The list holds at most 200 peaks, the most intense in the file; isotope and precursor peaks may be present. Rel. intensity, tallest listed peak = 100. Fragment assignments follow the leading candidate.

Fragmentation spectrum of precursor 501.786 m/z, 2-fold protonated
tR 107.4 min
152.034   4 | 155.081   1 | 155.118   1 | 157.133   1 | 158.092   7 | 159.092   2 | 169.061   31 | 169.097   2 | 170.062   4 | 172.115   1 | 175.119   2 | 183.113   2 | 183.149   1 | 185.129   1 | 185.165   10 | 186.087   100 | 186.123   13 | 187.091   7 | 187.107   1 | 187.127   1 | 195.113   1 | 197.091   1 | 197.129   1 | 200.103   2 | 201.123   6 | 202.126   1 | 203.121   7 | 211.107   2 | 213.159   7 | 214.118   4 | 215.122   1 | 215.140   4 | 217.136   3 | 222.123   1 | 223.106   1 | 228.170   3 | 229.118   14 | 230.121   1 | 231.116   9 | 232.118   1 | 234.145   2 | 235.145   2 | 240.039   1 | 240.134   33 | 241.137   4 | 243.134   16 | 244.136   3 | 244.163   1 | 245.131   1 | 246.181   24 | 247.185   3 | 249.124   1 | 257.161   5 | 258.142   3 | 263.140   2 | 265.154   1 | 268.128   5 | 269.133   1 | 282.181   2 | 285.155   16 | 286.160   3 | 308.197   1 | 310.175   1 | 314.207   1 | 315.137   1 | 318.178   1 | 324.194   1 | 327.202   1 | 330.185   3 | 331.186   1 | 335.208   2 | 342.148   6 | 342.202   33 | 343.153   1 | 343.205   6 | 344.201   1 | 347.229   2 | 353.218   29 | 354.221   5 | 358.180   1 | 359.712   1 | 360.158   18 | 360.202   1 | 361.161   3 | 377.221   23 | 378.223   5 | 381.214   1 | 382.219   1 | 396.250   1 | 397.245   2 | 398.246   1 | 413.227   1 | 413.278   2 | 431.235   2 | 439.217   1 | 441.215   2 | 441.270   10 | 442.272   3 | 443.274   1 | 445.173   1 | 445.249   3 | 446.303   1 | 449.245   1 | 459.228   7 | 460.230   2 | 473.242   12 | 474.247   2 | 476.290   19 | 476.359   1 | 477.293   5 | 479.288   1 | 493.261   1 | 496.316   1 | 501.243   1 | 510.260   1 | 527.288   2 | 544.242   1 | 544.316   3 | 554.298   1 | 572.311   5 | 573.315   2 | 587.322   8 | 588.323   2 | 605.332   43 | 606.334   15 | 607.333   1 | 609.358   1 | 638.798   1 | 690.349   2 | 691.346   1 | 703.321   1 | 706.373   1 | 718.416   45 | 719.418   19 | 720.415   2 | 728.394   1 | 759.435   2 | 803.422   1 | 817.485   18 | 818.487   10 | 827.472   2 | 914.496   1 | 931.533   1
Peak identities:
b(2) 186.087
y(6) 718.416
y(5) 605.332
internal VIE 342.202
b(2)-NH3 169.061
y(2) 246.181
y(3) 377.221
y(6) 13C 719.418
y(4) 476.290
internal EVM 360.158
y(7) 817.485
b(3) 285.155
internal IE 243.134
y(5) 13C 606.334
internal EV 229.118
internal NV-CO 186.123
internal IEVM 473.242
y(7) 13C 818.487
internal VIEV 441.270
internal VI-CO 185.165
internal VM 231.116
y(5)-H2O 587.322
internal EVMV 459.228
b(2) 13C 187.091
internal VI 213.159
internal VM-CO 203.121
a(2) 158.092
internal EV-CO 201.123
internal VIE 13C 343.205
internal EVM-H2O 342.148
y(4) 13C 477.293
y(3) 13C 378.223
b(3)-NH3 268.128
a(3) 257.161
internal IE-CO 215.140
internal NV 214.118
b(2)-NH3 13C 170.062
internal EVM 13C 361.161
y(2)-H2O 228.170
b(3) 13C 286.160
y(2) 13C 247.185
internal VIEV 13C 442.272
internal VMV 330.185
internal IE 13C 244.136
internal IEVM 13C 474.247
y(6) 13C2 720.415
y(5)-H2O 13C 588.323
internal EV-H2O 211.107
internal EVMV 13C 460.230
internal VIEV 13C2 443.274
b(4)-NH3 381.214
y(8) 931.533
y(5) 13C2 607.333
y(8)-NH3 914.496
y(6)++ 359.712
internal EVM-H2O 13C 343.153
internal NVI 327.202
b(3)-NH3 13C 269.133
b(5)-NH3 510.260
internal VM 13C 232.118
internal NV-CO 13C 187.127
b(4)-NH3 13C 382.219
internal VIE-H2O 324.194
internal EV 13C 230.121
internal VMV 13C 331.186
internal NV 13C 215.122
internal EV-CO 13C 202.126
ID: ANVIEVMVK - 99%
Chemical formula: C44H79N11O13S
Bond coverage: 7 of 8
Taxon: Pseudomonas aeruginosa
Measured neutral mass: 1001.557 Da
Stretches of unproven order: V8-K9

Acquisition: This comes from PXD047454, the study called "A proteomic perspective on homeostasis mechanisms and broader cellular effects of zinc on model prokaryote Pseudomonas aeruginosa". The sample was taken from Pseudomonas aeruginosa PAO1. Experimental condition: material: cells; medium: M9 minimal medium; time: 16 h (mid-log phase). Peptides were generated by digestion with trypsin. These spectra were measured on Q Exactive.